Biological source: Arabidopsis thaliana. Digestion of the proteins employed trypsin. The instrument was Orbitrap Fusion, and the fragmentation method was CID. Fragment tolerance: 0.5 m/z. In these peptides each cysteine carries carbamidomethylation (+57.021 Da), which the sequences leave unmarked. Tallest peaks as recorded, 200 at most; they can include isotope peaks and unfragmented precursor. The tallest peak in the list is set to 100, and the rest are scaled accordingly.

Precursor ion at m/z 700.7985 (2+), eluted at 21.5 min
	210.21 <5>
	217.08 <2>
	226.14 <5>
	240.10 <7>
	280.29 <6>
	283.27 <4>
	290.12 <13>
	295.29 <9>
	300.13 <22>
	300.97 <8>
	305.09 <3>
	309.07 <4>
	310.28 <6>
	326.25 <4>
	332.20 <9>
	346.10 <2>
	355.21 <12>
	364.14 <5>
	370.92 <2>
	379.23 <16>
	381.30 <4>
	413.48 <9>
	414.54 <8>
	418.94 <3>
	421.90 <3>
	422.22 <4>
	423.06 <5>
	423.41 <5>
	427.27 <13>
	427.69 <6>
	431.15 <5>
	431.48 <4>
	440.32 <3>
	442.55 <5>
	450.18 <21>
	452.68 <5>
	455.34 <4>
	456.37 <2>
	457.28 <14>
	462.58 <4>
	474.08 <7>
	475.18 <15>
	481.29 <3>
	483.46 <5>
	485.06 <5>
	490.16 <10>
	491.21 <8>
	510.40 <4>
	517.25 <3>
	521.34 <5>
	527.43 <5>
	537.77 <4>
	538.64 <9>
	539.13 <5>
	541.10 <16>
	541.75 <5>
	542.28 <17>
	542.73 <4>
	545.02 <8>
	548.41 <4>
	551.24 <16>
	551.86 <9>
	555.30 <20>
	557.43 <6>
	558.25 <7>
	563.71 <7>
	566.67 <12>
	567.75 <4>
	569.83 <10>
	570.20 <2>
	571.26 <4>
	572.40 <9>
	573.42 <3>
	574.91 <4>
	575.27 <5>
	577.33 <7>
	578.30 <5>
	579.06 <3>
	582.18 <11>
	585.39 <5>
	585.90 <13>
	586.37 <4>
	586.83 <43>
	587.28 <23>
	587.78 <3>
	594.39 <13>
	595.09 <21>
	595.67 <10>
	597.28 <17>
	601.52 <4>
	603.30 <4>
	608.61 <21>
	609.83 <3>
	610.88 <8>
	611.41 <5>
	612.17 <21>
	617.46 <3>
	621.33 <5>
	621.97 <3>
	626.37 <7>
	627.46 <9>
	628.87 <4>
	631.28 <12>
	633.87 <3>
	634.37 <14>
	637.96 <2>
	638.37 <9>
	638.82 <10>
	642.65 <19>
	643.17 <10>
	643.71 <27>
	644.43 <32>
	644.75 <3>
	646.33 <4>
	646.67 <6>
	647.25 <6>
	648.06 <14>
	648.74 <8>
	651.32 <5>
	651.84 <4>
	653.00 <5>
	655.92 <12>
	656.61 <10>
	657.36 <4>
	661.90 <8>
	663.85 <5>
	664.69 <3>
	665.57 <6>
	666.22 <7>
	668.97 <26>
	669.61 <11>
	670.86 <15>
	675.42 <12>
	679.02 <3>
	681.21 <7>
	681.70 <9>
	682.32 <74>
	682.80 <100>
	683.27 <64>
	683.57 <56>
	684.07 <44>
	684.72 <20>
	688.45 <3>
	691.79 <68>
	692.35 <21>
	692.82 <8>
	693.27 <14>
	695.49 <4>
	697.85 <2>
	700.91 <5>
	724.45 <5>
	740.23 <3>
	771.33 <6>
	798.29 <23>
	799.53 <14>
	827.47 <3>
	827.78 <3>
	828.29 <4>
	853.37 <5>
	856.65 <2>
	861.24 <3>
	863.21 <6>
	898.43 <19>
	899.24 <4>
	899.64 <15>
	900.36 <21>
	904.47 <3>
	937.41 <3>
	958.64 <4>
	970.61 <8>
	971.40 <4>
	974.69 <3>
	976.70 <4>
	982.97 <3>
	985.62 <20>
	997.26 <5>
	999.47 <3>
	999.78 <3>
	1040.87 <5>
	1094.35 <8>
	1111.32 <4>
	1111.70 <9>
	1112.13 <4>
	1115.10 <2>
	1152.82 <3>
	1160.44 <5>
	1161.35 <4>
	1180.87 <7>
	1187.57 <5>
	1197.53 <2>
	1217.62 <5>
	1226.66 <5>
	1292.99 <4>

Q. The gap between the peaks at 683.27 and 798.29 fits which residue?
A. The difference is 115.02, which corresponds to aspartate (D), residue mass 115.03.

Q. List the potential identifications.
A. SPDMATDAANHDR
Match probability: 99%

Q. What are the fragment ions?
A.
* 290.12 = y2
* 300.13 = b3
* 427.27 = y3
* 431.15 = b4
* 450.18 = y8++
* 541.10 = y4
* 551.24 = y10++
* 603.30 = b6
* 612.17 = y5
* 683.27 = y6
* 691.79 = p-H2O++
* 771.33 = b8-H2O
* 798.29 = y7
* 1094.35 = b11-NH3
* 1111.32 = b11

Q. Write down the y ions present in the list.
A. y2, y3, y4, y5, y6, y7, y8 and y10.

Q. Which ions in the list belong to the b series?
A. b3, b4, b6 and b11.